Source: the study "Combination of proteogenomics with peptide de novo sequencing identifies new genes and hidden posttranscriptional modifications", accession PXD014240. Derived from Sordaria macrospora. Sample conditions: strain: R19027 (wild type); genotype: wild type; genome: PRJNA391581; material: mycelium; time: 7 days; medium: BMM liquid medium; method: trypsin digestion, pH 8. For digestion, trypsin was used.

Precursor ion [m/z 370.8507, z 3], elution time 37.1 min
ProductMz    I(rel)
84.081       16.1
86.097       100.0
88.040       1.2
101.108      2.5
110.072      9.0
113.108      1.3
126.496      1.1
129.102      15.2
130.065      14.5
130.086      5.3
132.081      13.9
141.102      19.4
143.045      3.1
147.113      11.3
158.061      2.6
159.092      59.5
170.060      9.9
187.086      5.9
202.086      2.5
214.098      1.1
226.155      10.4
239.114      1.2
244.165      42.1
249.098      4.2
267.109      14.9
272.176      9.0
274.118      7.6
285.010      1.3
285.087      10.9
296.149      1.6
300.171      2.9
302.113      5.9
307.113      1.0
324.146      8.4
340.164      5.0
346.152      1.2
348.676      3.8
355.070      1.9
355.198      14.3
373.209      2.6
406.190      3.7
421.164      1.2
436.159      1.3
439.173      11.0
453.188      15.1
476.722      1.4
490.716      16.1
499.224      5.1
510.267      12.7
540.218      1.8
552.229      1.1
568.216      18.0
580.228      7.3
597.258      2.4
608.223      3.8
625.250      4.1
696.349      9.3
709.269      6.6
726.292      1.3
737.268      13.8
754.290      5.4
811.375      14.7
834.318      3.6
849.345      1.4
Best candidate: LWDWHEPK
Confidence in the match: 99%
Modifications: none | Calculated mass: 1109.5294 Da | Precursor error: +0.8 ppm | Intensity explained: 76% | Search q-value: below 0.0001 | Protein's organism: Sordaria macrospora | Observed mass: 1109.530 Da
Assignments: Imm-L/I = 86.097, Imm-W = 159.092, y2 = 244.165, internal DWHE = 568.216, Imm-K-NH3 = 84.081, y7-NH3²⁺ = 490.716, y1-H2O = 129.102, internal WHE = 453.188, internal HE = 267.109, y6 = 811.375, y3-H2O = 355.198, y4 = 510.267, y1 = 147.113, internal DWH = 439.173, y2-H2O = 226.155, y5 = 696.349, Imm-H = 110.072, a2 = 272.176, internal WH = 324.146, internal WD-CO = 274.118, internal WD = 302.113, y1-NH3 = 130.086, y7²⁺ = 499.224, y5-NH3²⁺ = 340.164, internal HE-H2O = 249.098, internal WDWH = 625.250, y5²⁺ = 348.676, y6²⁺ = 406.190, b2 = 300.171, y3 = 373.209, Imm-K = 101.108, internal WH-CO = 296.149, internal HE-CO = 239.114, Imm-D = 88.040